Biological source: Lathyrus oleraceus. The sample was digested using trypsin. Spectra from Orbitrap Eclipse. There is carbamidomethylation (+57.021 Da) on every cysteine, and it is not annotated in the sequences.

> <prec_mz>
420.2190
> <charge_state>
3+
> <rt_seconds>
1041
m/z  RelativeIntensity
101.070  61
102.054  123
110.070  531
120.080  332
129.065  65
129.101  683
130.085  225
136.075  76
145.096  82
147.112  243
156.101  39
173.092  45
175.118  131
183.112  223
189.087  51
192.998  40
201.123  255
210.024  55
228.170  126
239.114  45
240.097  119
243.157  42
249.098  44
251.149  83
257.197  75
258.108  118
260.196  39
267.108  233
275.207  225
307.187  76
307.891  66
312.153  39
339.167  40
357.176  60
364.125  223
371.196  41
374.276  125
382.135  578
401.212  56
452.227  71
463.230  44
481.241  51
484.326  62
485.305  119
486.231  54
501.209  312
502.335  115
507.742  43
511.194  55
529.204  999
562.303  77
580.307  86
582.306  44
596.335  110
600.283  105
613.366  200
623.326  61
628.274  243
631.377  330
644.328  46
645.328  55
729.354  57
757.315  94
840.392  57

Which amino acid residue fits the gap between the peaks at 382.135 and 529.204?
Spacing 147.069 -> phenylalanine (F), residue mass 147.068.

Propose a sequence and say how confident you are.
1) HEDFVEQVKK (prob. 0.99)

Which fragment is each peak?
529.20	b4
129.10	y1-H2O
382.14	b3
110.07	imm(H)
120.08	imm(F)
631.38	y5
501.21	a4
147.11	y1
628.27	b5
267.11	b2
275.21	y2
130.09	y1-NH3
364.13	b3-H2O
613.37	y5-H2O
228.17	internal VK
374.28	y3
102.05	imm(E)
240.10	internal EQ-H2O
485.31	y4-NH3
258.11	internal EQ
502.34	y4
757.32	b6
307.19	y5-H2O++
257.20	y2-H2O
484.33	y4-H2O
101.07	imm(Q)
357.18	internal VEQ
511.19	b4-H2O
239.11	a2
249.10	b2-H2O
243.16	y4-NH3++
339.17	internal VEQ-H2O